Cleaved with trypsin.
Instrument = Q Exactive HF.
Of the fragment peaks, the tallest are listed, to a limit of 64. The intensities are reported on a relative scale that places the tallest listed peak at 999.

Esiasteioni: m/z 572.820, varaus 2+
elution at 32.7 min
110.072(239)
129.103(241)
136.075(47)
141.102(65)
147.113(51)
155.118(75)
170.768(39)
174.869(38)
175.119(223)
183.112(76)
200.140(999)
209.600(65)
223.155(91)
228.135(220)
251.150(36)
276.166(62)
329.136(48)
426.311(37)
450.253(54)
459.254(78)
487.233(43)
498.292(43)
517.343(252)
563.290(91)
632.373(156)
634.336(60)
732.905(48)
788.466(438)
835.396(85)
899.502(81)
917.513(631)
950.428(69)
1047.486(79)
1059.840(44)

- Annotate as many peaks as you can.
  175.119 y1; 276.166 y2; 517.343 y4; 632.373 y5; 788.466 y7; 917.513 y8; 459.254 y8 2+; 228.135 b2; 899.502 y8-H2O; 450.253 y8-H2O 2+; 200.140 a2

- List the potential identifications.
  NIEGVDKLTR
Assignment confidence: 99%
Close rivals: n/a